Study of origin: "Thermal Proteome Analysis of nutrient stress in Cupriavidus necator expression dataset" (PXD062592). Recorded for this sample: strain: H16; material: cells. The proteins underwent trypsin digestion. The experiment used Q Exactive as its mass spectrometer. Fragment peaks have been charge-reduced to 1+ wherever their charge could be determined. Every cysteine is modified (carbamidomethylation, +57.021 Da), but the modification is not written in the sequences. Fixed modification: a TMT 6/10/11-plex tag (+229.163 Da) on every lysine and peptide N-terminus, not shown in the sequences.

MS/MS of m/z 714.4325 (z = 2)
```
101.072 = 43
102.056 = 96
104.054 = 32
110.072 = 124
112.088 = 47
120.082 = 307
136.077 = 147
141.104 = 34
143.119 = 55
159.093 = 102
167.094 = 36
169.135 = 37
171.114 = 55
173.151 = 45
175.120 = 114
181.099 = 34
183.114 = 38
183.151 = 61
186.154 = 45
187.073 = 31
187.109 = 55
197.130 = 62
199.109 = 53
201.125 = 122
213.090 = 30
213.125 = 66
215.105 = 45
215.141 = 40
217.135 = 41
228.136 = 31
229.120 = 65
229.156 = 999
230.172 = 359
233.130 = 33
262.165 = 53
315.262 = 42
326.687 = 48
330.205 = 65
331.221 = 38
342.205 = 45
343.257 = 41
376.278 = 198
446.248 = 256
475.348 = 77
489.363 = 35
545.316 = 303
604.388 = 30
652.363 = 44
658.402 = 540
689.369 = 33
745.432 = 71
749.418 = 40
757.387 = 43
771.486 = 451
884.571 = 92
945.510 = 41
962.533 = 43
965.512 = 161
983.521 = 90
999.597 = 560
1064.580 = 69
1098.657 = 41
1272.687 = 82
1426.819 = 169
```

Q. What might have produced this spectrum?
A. TDVLLLDVTPL
P(correct): 99%

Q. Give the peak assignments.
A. 171.114 (internal-TP-CO) | 181.099 (internal-TP-H2O) | 183.114 (internal-VT-H2O) | 187.109 (internal-DV-CO) | 199.109 (internal-TP) | 201.125 (internal-VT) | 215.105 (internal-DV) | 229.120 (internal-LD) | 229.156 (y2) | 230.172 (intact tag) | 330.205 (y3) | 331.221 (b1) | 342.205 (internal-LLD) | 446.248 (b2) | 545.316 (b3) | 658.402 (b4) | 771.486 (b5) | 884.571 (b6) | 999.597 (b7)

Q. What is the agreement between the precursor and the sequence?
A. +1.3 ppm, based on a calculated m/z of 714.4316.

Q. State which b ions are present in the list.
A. b1, b2, b3, b4, b5, b6 and b7.